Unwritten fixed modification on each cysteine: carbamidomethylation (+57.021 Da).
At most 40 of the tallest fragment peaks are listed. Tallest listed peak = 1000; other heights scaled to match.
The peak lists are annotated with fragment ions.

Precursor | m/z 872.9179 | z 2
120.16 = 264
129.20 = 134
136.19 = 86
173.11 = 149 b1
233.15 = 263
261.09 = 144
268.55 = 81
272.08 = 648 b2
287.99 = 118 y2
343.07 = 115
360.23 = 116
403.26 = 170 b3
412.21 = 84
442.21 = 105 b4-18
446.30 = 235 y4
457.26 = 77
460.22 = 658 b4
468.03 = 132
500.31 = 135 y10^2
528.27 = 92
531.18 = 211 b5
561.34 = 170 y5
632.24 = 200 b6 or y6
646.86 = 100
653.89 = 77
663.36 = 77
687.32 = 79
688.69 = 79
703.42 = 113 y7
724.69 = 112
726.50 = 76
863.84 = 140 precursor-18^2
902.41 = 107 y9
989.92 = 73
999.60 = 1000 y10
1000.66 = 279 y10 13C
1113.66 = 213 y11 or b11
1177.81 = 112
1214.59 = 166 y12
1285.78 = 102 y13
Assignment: [+43.0058]-EVMGATNPAQAADGTIR, probability 0.90
Modifications: carbamylation on the N-terminus
Elemental formula: C70H117N23O27S
Calculated mass: 1743.8210 Da
Intensity explained: 67%
Bond coverage: 11 of 16
Source protein: Nucleoside diphosphate kinase (ndk, A9W4A4)
Position in protein: 88-104
Measured neutral mass: 1743.821 Da

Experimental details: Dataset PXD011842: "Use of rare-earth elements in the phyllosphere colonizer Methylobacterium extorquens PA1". The sample was obtained from Methylorubrum extorquens PA1. Cells lysed in 8 M urea by sonication, reduced with TCEP, alkylated with iodoacetamide, trypsin-digested, C18-desalted; nanoLC on a 50 cm EASY-Spray C18 column, Orbitrap Fusion DDA top-speed with HCD and ion-trap MS2. The proteins were cleaved with trypsin. Spectra from Orbitrap Fusion, fragmentation method HCD. Fragment m/z values are accurate only to about 0.5.